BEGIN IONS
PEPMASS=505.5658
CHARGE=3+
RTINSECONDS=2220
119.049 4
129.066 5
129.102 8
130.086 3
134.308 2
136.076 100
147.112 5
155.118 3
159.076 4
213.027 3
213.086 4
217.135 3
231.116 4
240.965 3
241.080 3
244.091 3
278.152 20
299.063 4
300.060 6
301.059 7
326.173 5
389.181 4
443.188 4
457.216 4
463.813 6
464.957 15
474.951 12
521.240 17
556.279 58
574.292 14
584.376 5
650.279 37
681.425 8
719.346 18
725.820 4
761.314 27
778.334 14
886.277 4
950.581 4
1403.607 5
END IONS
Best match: VMTELYQENEMK
Confidence: confident, 99%
PTMs: none; Monoisotopic mass: 1513.6793 Da; Mass error: -2.4 ppm; Cleavages seen: 7 of 11; Order not fixed by the main ion series: V1-M2, T3-L5, N9-E10
Ions assigned: imm. Y = 136.076, b5-H2O = 556.279, y5 = 650.279, y6-NH3 = 761.314, y2 = 278.152, b6-H2O = 719.346, y4 = 521.240, y6 = 778.334, b5 = 574.292, y1-H2O = 129.102, y1 = 147.112, b4-H2O = 443.188, b2 = 231.116, y3-H2O = 389.181, int. EN = 244.091, y1-NH3 = 130.086

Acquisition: Source organism: Homo sapiens. Peptides were generated by digestion with trypsin. Fragmentation type: HCD.